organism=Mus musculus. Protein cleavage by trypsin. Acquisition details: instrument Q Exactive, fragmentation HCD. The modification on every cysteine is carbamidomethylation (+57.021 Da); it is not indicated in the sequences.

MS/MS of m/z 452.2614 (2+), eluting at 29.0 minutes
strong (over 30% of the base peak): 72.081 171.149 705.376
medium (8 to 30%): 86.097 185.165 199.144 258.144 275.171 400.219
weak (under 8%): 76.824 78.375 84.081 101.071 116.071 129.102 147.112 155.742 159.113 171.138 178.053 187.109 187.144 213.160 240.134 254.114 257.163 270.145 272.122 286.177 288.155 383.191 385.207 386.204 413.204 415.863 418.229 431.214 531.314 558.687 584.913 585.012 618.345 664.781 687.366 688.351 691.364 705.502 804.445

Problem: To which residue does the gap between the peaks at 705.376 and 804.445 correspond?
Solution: The gap is 99.069, which matches valine (V), residue mass 99.068.

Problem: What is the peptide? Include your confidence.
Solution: {"VVSSIE[+14.0157]QK": 0.90}

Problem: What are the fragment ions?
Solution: 147.112 (y_1), 275.171 (y_2), 418.229 (y_3), 531.314 (y_4), 618.345 (y_5), 705.376 (y_6), 804.445 (y_7), 199.144 (b_2), 286.177 (b_3), 129.102 (y_1-H2O), 257.163 (y_2-H2O), 258.144 (y_2-NH3), 400.219 (y_3-H2O), 687.366 (y_6-H2O), 688.351 (y_6-NH3), 171.149 (a_2), 159.113 (internal VS-CO), 187.109 (internal VS), 254.114 (internal E[+14.0157]Q-H2O), 270.145 (internal SSI-H2O), 272.122 (internal E[+14.0157]Q), 288.155 (internal SSI), 385.207 (internal IE[+14.0157]Q), 431.214 (internal SSIE[+14.0157]), 72.081 (imm V), 84.081 (imm K-NH3), 86.097 (imm L/I), 101.071 (imm Q)